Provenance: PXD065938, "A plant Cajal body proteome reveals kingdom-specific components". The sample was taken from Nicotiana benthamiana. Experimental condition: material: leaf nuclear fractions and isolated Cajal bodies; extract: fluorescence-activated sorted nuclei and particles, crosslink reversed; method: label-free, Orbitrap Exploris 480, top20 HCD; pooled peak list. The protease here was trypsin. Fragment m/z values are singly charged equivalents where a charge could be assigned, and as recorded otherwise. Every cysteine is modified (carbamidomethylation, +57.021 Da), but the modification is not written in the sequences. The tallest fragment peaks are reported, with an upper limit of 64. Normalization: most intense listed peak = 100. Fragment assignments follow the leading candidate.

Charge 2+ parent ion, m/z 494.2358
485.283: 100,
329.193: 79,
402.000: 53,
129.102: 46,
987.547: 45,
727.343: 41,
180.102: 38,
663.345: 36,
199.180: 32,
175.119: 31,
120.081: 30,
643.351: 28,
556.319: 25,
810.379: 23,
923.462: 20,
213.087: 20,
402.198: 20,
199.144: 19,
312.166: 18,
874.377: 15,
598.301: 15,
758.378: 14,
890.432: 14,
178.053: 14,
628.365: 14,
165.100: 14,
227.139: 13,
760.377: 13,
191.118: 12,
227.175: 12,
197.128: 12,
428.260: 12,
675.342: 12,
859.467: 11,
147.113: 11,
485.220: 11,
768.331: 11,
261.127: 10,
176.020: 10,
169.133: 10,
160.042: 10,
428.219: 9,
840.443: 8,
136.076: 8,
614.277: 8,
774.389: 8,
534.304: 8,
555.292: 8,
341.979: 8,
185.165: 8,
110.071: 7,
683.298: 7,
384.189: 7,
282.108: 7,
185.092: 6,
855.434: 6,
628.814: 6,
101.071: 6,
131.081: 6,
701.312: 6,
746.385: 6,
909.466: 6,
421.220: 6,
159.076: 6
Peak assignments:
y1 +R	175.12
y3 +YM[Oxidation]	485.22
y4 +L	598.30
y5 +E	727.34
y6 +M[Oxidation]	874.38
b2 +LM[Oxidation]	261.13
y3-CH4SO	421.22
y4-CH4SO	534.30
y5-CH4SO	663.35
y6-CH4SO	810.38
b2-CH4SO	197.13
immonium Y	136.08
Putative IDs:
* LM[Oxidation]ELYM[Oxidation]R, probability 90%
Elemental formula: C42H70N10O13S2 | Calculated mass: 986.4565 Da | Bond coverage: 5 of 6 | Stretches of unproven order: Y5-M6